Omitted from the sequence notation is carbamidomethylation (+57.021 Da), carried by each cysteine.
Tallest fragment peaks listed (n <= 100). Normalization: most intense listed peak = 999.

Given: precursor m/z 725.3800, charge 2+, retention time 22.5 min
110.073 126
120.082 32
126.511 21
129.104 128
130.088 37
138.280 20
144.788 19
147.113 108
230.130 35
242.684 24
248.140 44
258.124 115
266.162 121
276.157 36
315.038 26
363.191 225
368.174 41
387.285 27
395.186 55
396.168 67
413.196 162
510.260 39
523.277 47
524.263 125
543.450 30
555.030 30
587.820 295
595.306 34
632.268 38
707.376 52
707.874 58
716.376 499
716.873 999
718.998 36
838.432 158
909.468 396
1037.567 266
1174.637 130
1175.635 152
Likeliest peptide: QFHKASQLFSEK
Match probability: 0.99
Mods: none | Chemical formula: C66H100N18O19 | Theoretical neutral mass: 1448.7412 Da | Mass error: +2.9 ppm | Species: Homo sapiens | Precursor neutral mass: 1448.745 Da
Assigned peaks:
110.073 imm H
120.082 imm F
129.104 y1-H2O+
130.088 y1-NH3+
147.113 y1+
248.140 a2+
258.124 b2-H2O+
266.162 internal HK
276.157 y2+
363.191 y3+
395.186 b3-H2O+
396.168 b3-NH3+
413.196 b3+
510.260 y4+
523.277 b4-H2O+
524.263 b4-NH3+
587.820 y10++
595.306 b5-NH3+
716.376 parent-H2O++
716.873 parent-NH3++
838.432 y7+
909.468 y8+
1037.567 y9+
1174.637 y10+
1175.635 y10+ M+1

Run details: Source organism: Homo sapiens. Digestion of the proteins employed trypsin. Fragmented using HCD.